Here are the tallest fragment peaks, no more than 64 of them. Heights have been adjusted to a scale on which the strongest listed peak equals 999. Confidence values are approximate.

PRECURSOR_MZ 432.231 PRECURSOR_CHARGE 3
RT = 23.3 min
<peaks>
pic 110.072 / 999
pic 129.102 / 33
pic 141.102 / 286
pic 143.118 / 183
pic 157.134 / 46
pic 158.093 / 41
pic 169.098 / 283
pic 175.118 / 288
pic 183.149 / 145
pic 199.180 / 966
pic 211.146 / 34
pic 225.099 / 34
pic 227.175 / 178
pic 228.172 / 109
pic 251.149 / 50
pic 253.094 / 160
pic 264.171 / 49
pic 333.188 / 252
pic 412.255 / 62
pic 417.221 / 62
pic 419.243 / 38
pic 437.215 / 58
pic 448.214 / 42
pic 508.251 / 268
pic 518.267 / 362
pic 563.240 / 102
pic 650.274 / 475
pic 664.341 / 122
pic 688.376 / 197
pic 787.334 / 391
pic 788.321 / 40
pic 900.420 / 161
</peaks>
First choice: LIAPLHSDDSAR (99%)
Formula: C55H91N17O19; Theoretical neutral mass: 1293.6677 Da; Share of listed intensity explained: 73%; Cleavages seen: 8 of 11; Neutral mass: 1293.671 Da
Identified fragments:
- imm. H, 110.072
- a2+, 199.180
- y6+, 650.274
- y7+, 787.334
- y1+, 175.118
- internal AP-CO, 141.102
- internal AP, 169.098
- y3+, 333.188
- b2+, 227.175
- y8+, 900.420
- internal PL-CO, 183.149
- y5+, 563.240
- internal LH, 251.149
- y4+, 448.214
- y1-NH3+, 158.093
- internal APLH, 419.243
- internal PL, 211.146
- internal HS, 225.099
Looks chimeric with: HDIAAVGITNQR/3 at m/z 432.23, with b2+ 253.094, y3+ 417.221, b4+ 437.215, b5+ 508.251, y4+ 518.267, b7+ 664.341, y6+ 688.376

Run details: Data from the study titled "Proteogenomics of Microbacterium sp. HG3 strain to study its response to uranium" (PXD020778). The sample was prepared from Microbacterium sp. The protease here was trypsin. The experiment used Q Exactive HF as its mass spectrometer.